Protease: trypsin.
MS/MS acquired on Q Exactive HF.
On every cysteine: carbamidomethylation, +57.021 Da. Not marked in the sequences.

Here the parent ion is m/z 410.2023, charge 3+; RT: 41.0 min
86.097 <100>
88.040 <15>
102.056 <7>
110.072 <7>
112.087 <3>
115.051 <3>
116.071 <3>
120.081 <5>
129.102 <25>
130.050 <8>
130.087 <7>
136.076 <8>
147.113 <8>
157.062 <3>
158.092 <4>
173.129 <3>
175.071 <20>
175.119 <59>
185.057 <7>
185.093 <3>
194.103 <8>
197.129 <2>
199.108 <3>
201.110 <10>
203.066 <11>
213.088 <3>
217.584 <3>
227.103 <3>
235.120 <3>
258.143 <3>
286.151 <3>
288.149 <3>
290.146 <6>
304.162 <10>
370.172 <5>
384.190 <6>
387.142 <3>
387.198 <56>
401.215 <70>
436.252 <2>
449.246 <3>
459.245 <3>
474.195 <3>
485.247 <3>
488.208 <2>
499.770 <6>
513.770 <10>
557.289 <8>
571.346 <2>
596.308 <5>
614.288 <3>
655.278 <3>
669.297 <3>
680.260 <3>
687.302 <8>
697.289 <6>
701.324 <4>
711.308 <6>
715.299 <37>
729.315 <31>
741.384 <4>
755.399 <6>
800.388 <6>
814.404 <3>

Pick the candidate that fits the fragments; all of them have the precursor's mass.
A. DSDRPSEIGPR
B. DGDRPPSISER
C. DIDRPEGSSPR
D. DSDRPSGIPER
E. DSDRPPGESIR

Candidate D, DSDRPSGIPER. Per candidate, the matched b and y ions number 6 for A, 3 for B, 2 for C, 10 for D and 6 for E.

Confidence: confident, 99%
Explained peaks: 175.119 -> y1 | 304.162 -> y2 | 401.215 -> y3 | 201.110 -> y3++ | 755.399 -> y7 | 513.770 -> y9++ | 557.289 -> y10++ | 203.066 -> b2 | 474.195 -> b4 | 715.299 -> b7 | 158.092 -> y1-NH3 | 286.151 -> y2-H2O | 384.190 -> y3-NH3 | 185.057 -> b2-H2O | 697.289 -> b7-H2O | 88.040 -> a1 | 175.071 -> a2 | 687.302 -> a7 | 185.093 -> int PS | 199.108 -> int PE-CO | 227.103 -> int PE | 258.143 -> int SGI | 86.097 -> imm. L/I | 102.056 -> imm. E | 112.087 -> imm. R-NH3